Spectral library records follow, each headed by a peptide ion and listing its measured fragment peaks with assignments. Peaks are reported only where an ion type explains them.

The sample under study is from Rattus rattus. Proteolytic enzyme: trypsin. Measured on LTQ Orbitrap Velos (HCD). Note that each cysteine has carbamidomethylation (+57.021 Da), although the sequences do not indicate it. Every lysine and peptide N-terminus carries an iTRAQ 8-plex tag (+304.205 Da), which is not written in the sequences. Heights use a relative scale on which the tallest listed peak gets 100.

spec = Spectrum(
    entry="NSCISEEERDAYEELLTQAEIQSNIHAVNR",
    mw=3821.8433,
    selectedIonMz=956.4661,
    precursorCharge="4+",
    ions=[(1008.9413, 100, "b14(2+)"), (1065.4824, 41, "b15(2+)"), (944.4184, 35, "b13(2+)"), (596.3274, 33, "y5"), (910.4863, 30, "y8"), (1038.5450, 30, "y9"), (459.2682, 28, "y4"), (879.8981, 22, "b12(2+)"), (1122.0256, 16, "b16(2+)"), (798.3675, 16, "b11(2+)"), (1151.6332, 12, "y10"), (388.2302, 12, "y3"), (823.4562, 11, "y7"), (230.1138, 11, "TQ internal"), (298.6675, 11, "y5(2+)"), (419.2532, 11, "b1"), (110.0715, 10, "immonium H"), (762.8481, 10, "b10(2+)"), (289.1623, 9, "y2"), (175.1192, 9, "y1"), (1021.5197, 9, "y9-NH3"), (709.4125, 8, "y6"), (1163.5449, 8, "b17-H2O(2+)"), (101.0712, 8, "immonium Q"), (1280.6727, 7, "y11"), (102.0552, 7, "immonium E"), (666.3149, 7, "b3"), (511.2636, 6, "y9-NH3(2+)"), (215.1393, 6, "LT internal"), (197.1286, 6, "LT-H2O internal"), (301.1505, 6, "TQA internal"), (1000.4297, 5, "b14-NH3(2+)"), (136.0756, 5, "immonium Y"), (779.4012, 5, "b4")]
)
Chance of being right: 99%

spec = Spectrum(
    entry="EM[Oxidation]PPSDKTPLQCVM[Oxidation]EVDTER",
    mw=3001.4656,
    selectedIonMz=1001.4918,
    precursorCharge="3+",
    ions=[(434.2524, 100, "b1"), (405.2092, 68, "y3"), (517.2889, 56, "b2-CH4SO"), (581.2875, 49, "b2"), (175.1191, 30, "y1"), (980.1616, 28, "precursor-CH4SO(3+)"), (981.5126, 19, "y14-CH4SO(2+)"), (831.3849, 19, "y7-CH4SO"), (913.4511, 19, "b6-CH4SO"), (619.3055, 17, "y5"), (1179.5986, 17, "y18-CH4SO(2+)"), (520.2367, 16, "y4"), (977.4479, 14, "b6"), (1090.4832, 12, "y9-CH4SO"), (406.2178, 12, "y3 iso1"), (748.3472, 11, "y6"), (930.4575, 11, "y8-CH4SO"), (305.2098, 9, "whole tag"), (755.9038, 8, "b8(2+)"), (1013.5167, 7, "y14(2+)"), (304.1617, 7, "y2"), (397.1716, 7, "PPSD internal"), (1211.6014, 7, "y18(2+)")]
)
Chance of being right: 99%

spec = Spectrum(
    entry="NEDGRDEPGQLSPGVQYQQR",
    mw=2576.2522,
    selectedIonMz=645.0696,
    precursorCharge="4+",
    ions=[(701.8270, 100, "b10(2+)"), (975.5006, 78, "y8"), (560.7609, 47, "b7(2+)"), (637.7977, 40, "b9(2+)"), (722.3572, 35, "y5"), (594.2997, 30, "y4"), (878.4495, 29, "y7"), (488.2539, 24, "y8(2+)"), (155.0816, 22, "PG internal"), (663.3227, 18, "b3"), (496.2380, 18, "b6(2+)"), (801.8862, 16, "b12(2+)"), (175.1191, 14, "y1"), (758.3706, 13, "b11(2+)"), (419.2520, 12, "b1"), (101.0710, 12, "immonium Q"), (821.4271, 11, "y6"), (792.8793, 10, "b12-H2O(2+)"), (431.2369, 9, "y3"), (254.1498, 8, "PGV internal"), (705.3296, 8, "y5-NH3"), (283.1401, 8, "PGQ internal"), (382.2086, 8, "PGVQ internal"), (1062.5309, 7, "y9"), (303.1777, 7, "y2"), (958.4755, 6, "y8-NH3"), (552.2499, 6, "b7-NH3(2+)"), (878.9200, 6, "b14(2+)"), (548.2974, 5, "b2"), (991.4728, 5, "b6")]
)
Chance of being right: 99%

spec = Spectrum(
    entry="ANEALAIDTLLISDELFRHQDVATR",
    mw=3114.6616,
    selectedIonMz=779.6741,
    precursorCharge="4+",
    ions=[(690.3685, 100, "b4"), (874.4907, 75, "b6"), (446.2720, 63, "y4"), (803.4526, 59, "b5"), (619.3327, 56, "b3"), (900.4745, 49, "y15(2+)"), (843.9310, 43, "y14(2+)"), (686.3600, 39, "y11(2+)"), (787.3889, 33, "y13(2+)"), (175.1189, 24, "y1"), (1065.0505, 22, "y18(2+)"), (1007.5376, 19, "y17(2+)"), (826.4144, 18, "y7"), (376.2469, 16, "b1"), (490.2888, 16, "b2"), (957.5176, 15, "y16(2+) iso1"), (312.1553, 14, "IDT-H2O internal"), (689.3600, 11, "y6"), (621.8406, 11, "y10(2+)"), (957.0121, 11, "y16(2+)"), (1121.5900, 11, "y19(2+)"), (157.1338, 10, "AL-CO internal"), (330.1644, 10, "IDT internal"), (217.0814, 10, "DT internal"), (1122.1066, 9, "y19(2+) iso1"), (987.5751, 9, "b7"), (185.1284, 9, "AL internal"), (1056.5480, 8, "y18-NH3(2+)")]
)
Chance of being right: 99%